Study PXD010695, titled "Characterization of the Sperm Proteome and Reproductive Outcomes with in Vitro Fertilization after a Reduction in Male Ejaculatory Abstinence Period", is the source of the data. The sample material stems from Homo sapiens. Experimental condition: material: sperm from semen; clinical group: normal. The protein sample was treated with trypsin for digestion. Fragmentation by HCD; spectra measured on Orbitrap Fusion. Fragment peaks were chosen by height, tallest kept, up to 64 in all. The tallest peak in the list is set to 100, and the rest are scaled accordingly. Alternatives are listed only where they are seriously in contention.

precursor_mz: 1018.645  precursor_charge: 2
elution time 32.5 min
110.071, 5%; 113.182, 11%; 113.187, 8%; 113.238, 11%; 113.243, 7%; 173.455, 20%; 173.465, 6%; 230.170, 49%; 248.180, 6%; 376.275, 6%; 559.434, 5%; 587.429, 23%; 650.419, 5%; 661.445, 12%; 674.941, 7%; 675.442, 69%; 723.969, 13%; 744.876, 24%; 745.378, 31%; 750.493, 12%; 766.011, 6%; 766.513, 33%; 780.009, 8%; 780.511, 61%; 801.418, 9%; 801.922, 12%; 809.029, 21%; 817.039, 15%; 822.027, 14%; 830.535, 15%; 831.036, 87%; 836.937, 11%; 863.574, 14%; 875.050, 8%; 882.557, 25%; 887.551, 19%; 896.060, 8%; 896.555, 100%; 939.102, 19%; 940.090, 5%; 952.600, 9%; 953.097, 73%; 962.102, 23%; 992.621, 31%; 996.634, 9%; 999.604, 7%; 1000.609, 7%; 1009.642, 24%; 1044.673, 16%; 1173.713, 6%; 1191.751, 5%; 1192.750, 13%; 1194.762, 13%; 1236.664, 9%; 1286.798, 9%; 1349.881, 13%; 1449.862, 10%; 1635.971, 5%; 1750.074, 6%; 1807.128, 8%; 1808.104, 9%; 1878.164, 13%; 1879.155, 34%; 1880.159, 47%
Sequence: [+229.1629]-K[+229.1629]YLEK[+229.1629]PITMLL
ID confidence: 99%
Runners-up: none found
Modifications: a TMT 6/10/11-plex tag on the N-terminus, a TMT 6/10/11-plex tag on K1 and a TMT 6/10/11-plex tag on K5 | Monoisotopic mass: 2035.2724 Da | Bond coverage: 10 of 10 | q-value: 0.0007 | Organism: Homo sapiens | Residues the ladder does not order: none
Peaks accounted for: y7+ 1044.673, y8+ 1173.713, y9+ 1286.798, y10+ 1449.862, b1+ 587.429, b2+ 750.493, b3+ 863.574, b4+ 992.621, b5+ 1349.881, b5++ 675.442, b6++ 723.969, b7++ 780.511, b8++ 831.036, b9++ 896.555, b10++ 953.097, b8-H2O++ 822.027, b9-H2O++ 887.551, a1+ 559.434, p-H2O++ 1009.642, tag ion 230.170